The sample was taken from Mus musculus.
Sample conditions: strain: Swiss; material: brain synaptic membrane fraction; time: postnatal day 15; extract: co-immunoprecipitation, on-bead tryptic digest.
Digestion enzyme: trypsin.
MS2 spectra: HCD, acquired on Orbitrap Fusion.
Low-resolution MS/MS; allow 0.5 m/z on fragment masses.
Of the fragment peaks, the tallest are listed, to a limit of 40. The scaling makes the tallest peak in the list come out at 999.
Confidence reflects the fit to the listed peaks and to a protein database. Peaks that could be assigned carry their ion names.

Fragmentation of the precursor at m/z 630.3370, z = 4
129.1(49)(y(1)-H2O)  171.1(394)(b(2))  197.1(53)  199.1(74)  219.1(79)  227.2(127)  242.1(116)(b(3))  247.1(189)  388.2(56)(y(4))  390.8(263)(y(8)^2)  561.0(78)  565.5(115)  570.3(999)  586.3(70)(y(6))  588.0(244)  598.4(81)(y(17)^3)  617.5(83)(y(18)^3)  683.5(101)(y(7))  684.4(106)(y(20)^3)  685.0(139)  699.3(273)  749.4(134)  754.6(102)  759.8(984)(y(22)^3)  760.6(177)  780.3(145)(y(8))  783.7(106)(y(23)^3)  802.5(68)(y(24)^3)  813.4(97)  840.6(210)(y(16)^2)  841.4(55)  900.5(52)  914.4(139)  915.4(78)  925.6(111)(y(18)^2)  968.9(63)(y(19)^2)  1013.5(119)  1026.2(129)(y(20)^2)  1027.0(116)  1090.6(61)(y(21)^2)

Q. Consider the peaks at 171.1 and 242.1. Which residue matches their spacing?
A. A difference of 71.0 is observed; it matches alanine (A), residue mass 71.0.

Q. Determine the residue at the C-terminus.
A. K, that is, lysine.

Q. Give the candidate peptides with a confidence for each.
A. {"LGAPENSGISTLERGQKPPPTPSGK": "99%"}

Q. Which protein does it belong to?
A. FERM, ARHGEF and pleckstrin domain-containing protein 1 (Farp1, F8VPU2), residues 14 to 38.

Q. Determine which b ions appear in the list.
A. b2 and b3.

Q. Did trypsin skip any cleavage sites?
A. The number of missed sites is 1: after R14.